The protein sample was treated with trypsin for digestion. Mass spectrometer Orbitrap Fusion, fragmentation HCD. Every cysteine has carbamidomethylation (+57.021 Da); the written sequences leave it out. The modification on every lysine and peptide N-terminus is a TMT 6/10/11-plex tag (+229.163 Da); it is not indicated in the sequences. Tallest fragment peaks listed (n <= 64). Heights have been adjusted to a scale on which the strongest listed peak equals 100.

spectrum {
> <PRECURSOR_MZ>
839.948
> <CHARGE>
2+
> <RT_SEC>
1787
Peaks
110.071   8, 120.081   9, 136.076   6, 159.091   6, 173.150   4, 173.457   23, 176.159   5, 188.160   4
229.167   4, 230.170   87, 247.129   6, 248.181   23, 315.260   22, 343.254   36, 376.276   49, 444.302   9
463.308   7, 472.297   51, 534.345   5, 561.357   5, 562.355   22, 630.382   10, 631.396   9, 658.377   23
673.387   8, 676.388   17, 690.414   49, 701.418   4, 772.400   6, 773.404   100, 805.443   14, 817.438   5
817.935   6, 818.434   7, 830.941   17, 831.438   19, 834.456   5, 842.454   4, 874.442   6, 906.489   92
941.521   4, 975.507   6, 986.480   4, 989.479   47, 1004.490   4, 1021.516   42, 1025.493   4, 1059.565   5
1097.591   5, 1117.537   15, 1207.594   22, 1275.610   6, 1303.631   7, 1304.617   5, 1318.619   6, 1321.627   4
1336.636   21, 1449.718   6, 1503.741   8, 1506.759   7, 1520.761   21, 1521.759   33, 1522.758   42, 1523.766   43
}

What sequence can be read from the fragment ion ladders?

Precursor m/z 839.948, charge 2+, neutral mass 1677.881 Da.

y series read C-terminus first; origin at water plus a proton (19.018):
y1 376.276: +357.258 = K(+229.16)
y2 562.355: +186.079 = W
y3 690.414: +128.059 = Q
y4 805.443: +115.029 = D
y5 906.489: +101.046 = T
y6 1021.516: +115.027 = D
y7 1207.594: +186.078 = W
y8 1336.636: +129.042 = E
How far from the last y ion to MH+? 342.25 = L/I with the terminal +229.16

Beginning at a proton (1.007), read the b ions from the N-terminus:
b1 343.254: +342.247 = L/I with the terminal +229.16
b2 472.297: +129.043 = E
b3 658.377: +186.080 = W
b4 773.404: +115.027 = D
b6 989.479: +216.075 = possibly D + T, or E + S (order not shown)
b7 1117.537: +128.058 = Q
MH+ less water exceeds the last b ion by 543.34, corresponding to possibly K(+229.16) + W (order not shown)

The match is IEWDTDQWK (calculated mass 1677.877 Da). These steps cannot tell L from I.

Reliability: 0.99
Marked peaks: 159.09 imm. W; 230.17 tag ion; 315.26 a1; 343.25 b1; 376.28 y1; 444.30 a2; 472.30 b2; 562.36 y2; 630.38 a3; 658.38 b3; 673.39 y3-NH3; 690.41 y3; 773.40 b4; 805.44 y4; 830.94 p-H2O++; 831.44 p-NH3++; 906.49 y5; 989.48 b6; 1004.49 y6-NH3; 1021.52 y6; 1117.54 b7; 1207.59 y7; 1318.62 y8-H2O; 1336.64 y8